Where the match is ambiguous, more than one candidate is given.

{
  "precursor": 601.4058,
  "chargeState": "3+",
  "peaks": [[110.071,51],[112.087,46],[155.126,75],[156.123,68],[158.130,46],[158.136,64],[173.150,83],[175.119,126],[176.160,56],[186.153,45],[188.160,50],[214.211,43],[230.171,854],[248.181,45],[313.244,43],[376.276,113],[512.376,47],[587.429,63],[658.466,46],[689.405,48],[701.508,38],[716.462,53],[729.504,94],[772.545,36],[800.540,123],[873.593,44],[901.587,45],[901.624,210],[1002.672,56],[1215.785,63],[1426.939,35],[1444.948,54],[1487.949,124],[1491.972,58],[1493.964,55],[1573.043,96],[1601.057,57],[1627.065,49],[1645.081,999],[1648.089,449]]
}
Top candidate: [TMT6plex]-K[TMT6plex]AAATPAK[TMT6plex]K[TMT6plex] - confident, 99%
Calculated mass: 1801.1961 Da | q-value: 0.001 | Source protein: Nucleolin (NCL, P19338) | Protein positions: 88-96 | Order not shown by the fragments: P6-K8
Ions assigned: 230.171: cleaved tag, 376.276: y1, 587.429: b1, 658.466: b2, 701.508: a3, 729.504: b3, 772.545: a4, 800.540: b4, 873.593: a5, 901.587: b5, 901.624: y4, 1002.672: y5, 1215.785: y8, 1426.939: b8

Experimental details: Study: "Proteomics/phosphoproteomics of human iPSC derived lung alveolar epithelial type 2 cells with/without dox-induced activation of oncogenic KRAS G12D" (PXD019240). The sample analysed here came from Homo sapiens. Conditions of this sample: strain: iPSC line with NKX2-1 GFP and SFTPC tdTomato reporters; material: iPSC-derived alveolar epithelial type 2 cells; genotype: doxycycline-inducible KRAS G12D in AAVS1; extract: phosphopeptide enrichment; tmt mix: doxycycline vs vehicle. The enzyme used for digestion was trypsin. The peptides were measured on Q Exactive HF-X. Peaks come from MaxQuant's processed lists, in which most multiply charged fragments are given as 1+.